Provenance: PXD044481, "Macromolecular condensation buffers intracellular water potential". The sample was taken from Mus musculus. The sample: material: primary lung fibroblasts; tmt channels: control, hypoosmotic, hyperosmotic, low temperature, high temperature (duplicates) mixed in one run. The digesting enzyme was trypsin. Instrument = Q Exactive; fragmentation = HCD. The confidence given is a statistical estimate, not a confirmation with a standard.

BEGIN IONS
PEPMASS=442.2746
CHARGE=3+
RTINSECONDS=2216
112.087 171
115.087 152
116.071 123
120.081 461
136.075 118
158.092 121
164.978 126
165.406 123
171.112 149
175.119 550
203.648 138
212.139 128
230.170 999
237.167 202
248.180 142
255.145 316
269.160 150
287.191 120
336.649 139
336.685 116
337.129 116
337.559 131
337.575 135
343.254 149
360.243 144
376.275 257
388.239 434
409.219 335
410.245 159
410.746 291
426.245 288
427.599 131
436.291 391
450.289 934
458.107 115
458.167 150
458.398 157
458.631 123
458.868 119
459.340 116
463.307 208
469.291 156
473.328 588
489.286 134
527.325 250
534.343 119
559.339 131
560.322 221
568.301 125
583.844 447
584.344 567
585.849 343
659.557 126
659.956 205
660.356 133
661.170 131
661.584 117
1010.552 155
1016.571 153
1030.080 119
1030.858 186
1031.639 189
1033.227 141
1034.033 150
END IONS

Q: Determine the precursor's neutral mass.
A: M = (m/z − 1.00728) × 3 = 1323.802 Da.

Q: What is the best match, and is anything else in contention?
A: [+229.1629]-GTPGK[+229.1629]PGPR
Confidence in the match: 95%

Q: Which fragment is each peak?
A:
- R-NH3 immonium, 112.087
- y1-NH3+, 158.092
- y1+, 175.119
- tag ion, 230.170
- y2-NH3+, 255.145
- b1+, 287.191
- a2+, 360.243
- b2+, 388.239
- y4-NH3+, 409.219
- y4+, 426.245
- b5++, 450.289
- y7++, 469.291
- b7++, 527.325

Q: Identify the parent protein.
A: Collagen alpha-1(V) chain (Col5a1, O88207), residues 901 to 909.

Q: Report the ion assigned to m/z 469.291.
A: The ion observed at m/z 469.291 is y7++. It represents the last 7 residues (PGKPGPR), charge 2+.